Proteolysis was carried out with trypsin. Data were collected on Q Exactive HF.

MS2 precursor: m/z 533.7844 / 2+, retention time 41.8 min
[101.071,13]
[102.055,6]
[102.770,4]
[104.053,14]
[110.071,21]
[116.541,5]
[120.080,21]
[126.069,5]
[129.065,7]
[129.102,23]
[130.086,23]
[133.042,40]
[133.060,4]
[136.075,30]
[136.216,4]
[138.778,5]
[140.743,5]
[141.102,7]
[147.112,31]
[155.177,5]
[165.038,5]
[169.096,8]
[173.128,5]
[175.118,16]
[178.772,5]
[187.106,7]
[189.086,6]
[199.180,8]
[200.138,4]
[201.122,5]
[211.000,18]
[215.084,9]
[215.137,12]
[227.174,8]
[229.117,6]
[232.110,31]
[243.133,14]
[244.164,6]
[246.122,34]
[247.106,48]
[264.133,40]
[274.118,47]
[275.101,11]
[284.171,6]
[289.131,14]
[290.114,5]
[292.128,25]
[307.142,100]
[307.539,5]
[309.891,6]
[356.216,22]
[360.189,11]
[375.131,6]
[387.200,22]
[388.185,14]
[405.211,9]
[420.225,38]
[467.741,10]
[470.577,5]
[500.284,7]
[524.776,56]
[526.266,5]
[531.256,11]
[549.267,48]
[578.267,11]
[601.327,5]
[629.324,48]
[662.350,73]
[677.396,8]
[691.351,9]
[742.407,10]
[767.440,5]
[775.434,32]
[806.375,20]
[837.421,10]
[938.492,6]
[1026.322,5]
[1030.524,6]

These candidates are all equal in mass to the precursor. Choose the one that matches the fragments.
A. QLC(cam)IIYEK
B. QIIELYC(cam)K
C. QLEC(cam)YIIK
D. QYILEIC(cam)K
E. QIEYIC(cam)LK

Option D. A count of matched b and y ions gives 2 for A, 3 for B, 2 for C, 9 for D and 3 for E.

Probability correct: 99%
Annotation: 147.112 y1; 307.142 y2; 420.225 y3; 549.267 y4; 662.350 y5; 775.434 y6; 938.492 y7; 292.128 b2; 405.211 b3; 129.102 y1-H2O; 130.086 y1-NH3; 289.131 y2-H2O; 290.114 y2-NH3; 531.256 y4-H2O; 274.118 b2-H2O; 275.101 b2-NH3; 387.200 b3-H2O; 388.185 b3-NH3; 500.284 b4-H2O; 629.324 b5-H2O; 742.407 b6-H2O; 101.071 a1; 264.133 a2; 524.776 parent-H2O 2+; 199.180 internal IL-CO; 215.137 internal LE-CO; 227.174 internal IL; 243.133 internal LE; 356.216 internal ILE; 102.055 imm E; 133.042 imm C(cam); 136.075 imm Y